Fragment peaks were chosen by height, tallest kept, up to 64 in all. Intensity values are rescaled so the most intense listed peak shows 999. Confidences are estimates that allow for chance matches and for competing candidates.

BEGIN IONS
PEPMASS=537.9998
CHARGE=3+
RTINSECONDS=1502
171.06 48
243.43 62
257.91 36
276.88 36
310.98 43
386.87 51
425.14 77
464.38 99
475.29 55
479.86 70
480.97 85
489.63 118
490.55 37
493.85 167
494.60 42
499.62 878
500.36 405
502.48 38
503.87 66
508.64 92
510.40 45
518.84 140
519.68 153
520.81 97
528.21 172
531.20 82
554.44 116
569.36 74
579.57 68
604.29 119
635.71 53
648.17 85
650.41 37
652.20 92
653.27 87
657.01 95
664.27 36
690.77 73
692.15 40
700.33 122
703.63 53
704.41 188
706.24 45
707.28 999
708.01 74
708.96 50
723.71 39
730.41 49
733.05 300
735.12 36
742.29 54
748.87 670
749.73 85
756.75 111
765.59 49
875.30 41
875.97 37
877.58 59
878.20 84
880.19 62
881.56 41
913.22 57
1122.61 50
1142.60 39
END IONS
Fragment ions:
657.01	y12++
707.28	y13++ +T
756.75	y14++ +V
528.21	b5
499.62	b10++
648.17	y12-H2O++
604.29	b12-H2O++
171.06	a2
Potential peptides: {"VVTDLDVAGKKVLVR": "85%"}
Modifications: none
Intensity explained: 33%
Backbone bonds with an ion: 5 of 14
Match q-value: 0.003
Species: Trichococcus patagoniensis
Stretches of unproven order: D4-L5, D6-K10, K11-R15

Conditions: The sample was obtained from Trichococcus patagoniensis. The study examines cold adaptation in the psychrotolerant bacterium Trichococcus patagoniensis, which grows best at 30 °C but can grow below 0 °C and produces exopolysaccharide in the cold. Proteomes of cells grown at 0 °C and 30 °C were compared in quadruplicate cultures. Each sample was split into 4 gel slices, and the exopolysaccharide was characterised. Conditions of this sample: strain: DSM 18806T; material: cells; treatment: growth at 0 °C; extract: French press lysate, in-gel tryptic digest; fraction: gel slice c. Digestion protease: trypsin. Instrument: LTQ Orbitrap, CID. Fragment m/z values are accurate only to about 0.5.